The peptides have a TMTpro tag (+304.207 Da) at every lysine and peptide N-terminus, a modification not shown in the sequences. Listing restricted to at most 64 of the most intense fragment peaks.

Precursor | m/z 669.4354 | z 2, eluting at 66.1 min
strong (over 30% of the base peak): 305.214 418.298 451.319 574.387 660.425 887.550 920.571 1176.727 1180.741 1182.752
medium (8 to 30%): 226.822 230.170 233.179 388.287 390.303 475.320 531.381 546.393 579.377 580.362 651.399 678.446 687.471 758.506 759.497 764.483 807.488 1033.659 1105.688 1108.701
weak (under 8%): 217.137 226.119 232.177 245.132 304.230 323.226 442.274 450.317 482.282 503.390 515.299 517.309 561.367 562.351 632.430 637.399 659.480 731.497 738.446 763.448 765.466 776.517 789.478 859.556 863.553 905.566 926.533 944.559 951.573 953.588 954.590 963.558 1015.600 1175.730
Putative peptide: LGVIAEK
Assignment confidence: toss-up, 55%
Alternative assignments: LVGIAEK, long shot, 15%; none of these, long shot, 30%
These differ by one swap of neighbours.
Neutral mass: 1336.856 Da
Identified fragments (best match):
418.30  b1
451.32  y1
660.43  precursor-H2O^2+
920.57  y6
574.39  b3
305.21  cleaved tag
887.55  b6
651.40  y3
390.30  a1
687.47  b4
764.48  y4
475.32  b2
758.51  b5
580.36  y2
546.39  a3
562.35  y2-H2O
859.56  a6
863.55  y5
659.48  a4

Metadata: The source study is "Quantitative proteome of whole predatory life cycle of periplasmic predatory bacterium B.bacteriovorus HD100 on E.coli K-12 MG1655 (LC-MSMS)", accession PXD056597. The analysed material came from Bdellovibrio bacteriovorus HD100. Sample conditions: strain: HD100 and K-12 MG1655; material: cell pellet; genotype: wild type; medium: Ca/HEPES buffer. The protein sample was treated with trypsin for digestion. Recorded on Orbitrap Fusion Lumos.